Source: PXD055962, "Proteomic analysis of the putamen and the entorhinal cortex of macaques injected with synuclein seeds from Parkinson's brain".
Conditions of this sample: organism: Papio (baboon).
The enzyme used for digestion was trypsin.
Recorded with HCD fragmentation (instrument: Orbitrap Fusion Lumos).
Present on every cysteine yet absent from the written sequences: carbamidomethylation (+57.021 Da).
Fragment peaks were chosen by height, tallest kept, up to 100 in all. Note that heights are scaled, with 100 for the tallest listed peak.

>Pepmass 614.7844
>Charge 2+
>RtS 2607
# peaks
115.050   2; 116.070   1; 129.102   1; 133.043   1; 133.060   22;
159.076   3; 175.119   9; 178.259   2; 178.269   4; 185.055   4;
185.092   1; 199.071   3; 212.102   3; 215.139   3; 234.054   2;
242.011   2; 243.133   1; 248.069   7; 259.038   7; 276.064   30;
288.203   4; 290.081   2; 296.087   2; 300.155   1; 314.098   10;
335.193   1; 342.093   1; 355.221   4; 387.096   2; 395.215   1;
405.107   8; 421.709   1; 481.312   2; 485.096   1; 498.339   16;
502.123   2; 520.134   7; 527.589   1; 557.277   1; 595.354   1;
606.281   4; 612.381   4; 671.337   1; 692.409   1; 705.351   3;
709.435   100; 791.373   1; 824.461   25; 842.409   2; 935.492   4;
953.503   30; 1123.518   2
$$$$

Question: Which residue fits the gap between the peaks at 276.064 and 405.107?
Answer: It works out to 129.043, which fits glutamate (E) (residue mass 129.043).

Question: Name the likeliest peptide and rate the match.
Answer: {"DCEDPNPLIR": "confident, 99%"}

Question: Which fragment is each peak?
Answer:
mz,ion
175.119,y(1)
288.203,y(2)
498.339,y(4)
612.381,y(5)
709.435,y(6)
355.221,y(6)++
824.461,y(7)
953.503,y(8)
276.064,b(2)
405.107,b(3)
520.134,b(4)
481.312,y(4)-NH3
595.354,y(5)-NH3
692.409,y(6)-NH3
935.492,y(8)-H2O
387.096,b(3)-H2O
502.123,b(4)-H2O
248.069,a(2)
212.102,internal PN
290.081,internal CE
133.043,Imm-C(cam)

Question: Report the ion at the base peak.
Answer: Ion: y(6). m/z: 709.435. Corresponds to the last 6 residues (PNPLIR), charge 1+.

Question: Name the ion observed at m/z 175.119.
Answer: The ion at m/z 175.119 is y(1), corresponding to the last residue (R), charge 1+.

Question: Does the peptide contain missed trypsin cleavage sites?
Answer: Missed sites: 0.

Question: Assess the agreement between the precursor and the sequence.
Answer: The calculated m/z equals 614.7850; accordingly, the error equals -0.9 ppm.